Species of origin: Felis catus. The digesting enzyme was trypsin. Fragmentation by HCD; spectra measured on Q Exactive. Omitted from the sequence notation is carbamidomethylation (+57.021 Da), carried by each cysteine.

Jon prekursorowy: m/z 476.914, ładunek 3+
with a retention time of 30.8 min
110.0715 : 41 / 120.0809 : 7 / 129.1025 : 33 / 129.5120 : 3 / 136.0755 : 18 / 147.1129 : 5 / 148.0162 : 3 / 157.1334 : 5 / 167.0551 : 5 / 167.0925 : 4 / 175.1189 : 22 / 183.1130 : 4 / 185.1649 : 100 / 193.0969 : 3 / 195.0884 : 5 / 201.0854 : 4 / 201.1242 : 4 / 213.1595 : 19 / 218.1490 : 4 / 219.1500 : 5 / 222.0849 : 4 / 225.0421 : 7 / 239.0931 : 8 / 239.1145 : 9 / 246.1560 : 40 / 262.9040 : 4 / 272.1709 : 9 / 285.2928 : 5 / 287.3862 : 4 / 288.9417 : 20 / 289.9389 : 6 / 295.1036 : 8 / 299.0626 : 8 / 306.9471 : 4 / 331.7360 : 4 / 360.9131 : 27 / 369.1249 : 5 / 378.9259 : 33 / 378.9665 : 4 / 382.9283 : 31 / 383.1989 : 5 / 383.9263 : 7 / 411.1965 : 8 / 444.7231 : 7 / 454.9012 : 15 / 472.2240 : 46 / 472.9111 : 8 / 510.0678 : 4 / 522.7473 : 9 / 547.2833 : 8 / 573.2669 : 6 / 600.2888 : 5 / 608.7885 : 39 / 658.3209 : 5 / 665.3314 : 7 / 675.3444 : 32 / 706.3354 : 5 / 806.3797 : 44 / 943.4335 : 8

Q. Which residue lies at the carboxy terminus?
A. Arginine (R).

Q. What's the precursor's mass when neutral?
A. In daltons, 1427.720, from (m/z − 1.00728) × 3.

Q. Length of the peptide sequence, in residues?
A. 13 residues long.

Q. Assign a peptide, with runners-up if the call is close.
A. VLATTHMQATEAR (very strong, 99%)

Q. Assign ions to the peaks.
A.
110.07: immonium H
175.12: y_1
185.16: a_2
201.09: internal EA
213.16: b_2
239.11: internal TH
246.16: y_2
411.20: internal ATTH
472.22: y_8²⁺
522.75: y_9²⁺
547.28: y_5
573.27: y_10²⁺
608.79: y_11²⁺
658.32: y_6-NH3
665.33: y_12²⁺
675.34: y_6
806.38: y_7
943.43: y_8

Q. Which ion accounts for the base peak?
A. The signal at m/z 185.1649 corresponds to a_2, namely the first 2 residues (VL), charge 1+, minus CO.

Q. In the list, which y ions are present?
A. y1, y2, y5, y6, y7, y8, y9, y10, y11 and y12.